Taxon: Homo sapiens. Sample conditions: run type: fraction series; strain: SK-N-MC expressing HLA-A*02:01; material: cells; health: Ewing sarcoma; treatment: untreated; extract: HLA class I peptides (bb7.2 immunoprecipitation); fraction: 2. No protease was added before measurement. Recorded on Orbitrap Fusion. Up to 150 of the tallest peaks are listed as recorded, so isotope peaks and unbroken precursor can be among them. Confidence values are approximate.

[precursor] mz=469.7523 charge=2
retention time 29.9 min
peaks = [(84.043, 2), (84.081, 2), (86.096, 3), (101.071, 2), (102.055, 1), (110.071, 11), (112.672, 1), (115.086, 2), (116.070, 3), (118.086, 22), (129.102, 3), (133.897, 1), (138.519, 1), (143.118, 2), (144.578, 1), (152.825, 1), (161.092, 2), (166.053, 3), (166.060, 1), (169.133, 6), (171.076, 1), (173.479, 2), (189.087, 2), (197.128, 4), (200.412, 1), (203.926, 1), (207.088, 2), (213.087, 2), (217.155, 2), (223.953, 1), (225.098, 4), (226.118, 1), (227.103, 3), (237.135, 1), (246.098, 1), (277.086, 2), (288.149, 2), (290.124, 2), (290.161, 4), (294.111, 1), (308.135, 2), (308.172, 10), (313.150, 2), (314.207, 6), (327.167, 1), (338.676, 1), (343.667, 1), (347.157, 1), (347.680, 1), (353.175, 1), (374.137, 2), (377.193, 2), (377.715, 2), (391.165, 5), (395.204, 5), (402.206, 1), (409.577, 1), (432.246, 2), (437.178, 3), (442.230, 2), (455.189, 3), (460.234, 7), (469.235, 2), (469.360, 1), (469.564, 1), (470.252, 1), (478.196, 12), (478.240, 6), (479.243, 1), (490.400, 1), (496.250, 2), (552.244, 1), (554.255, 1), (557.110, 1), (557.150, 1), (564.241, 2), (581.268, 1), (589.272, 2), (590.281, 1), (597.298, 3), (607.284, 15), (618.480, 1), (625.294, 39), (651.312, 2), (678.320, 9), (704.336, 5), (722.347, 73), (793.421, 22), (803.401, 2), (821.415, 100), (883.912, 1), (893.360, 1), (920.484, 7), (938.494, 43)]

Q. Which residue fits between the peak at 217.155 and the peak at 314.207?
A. The residue matching the gap of 97.052 is proline (P), residue mass 97.053.

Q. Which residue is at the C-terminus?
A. V (valine).

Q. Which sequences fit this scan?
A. AVHSTEPVV
Assignment confidence: 99%
Runners-up: none

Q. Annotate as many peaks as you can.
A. immonium E-H2O at 84.04; immonium E at 102.06; immonium H at 110.07; y1 at 118.09; a2 at 143.12; int ST-CO at 161.09; int PV-CO at 169.13; int ST-H2O at 171.08; int ST at 189.09; int PV at 197.13; int HS-H2O at 207.09; y2 at 217.16; int HS at 225.10; int EP at 227.10; int VH at 237.14; b3-H2O at 290.16; b3 at 308.17; b6^2 at 313.15; y3 at 314.21; b4-H2O at 377.19; b4 at 395.20; b8-H2O^2 at 402.21; int HSTE at 455.19; b5-H2O at 478.24; b5-H2O+i at 479.24; b5 at 496.25; a6 at 597.30; b6-H2O at 607.28; b6 at 625.29; b7-H2O at 704.34; b7 at 722.35; a8 at 793.42; b8-H2O at 803.40; b8 at 821.42; prec at 938.49

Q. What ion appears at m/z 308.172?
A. The identity of the m/z 308.172 peak is b3: the first 3 residues (AVH), charge 1+.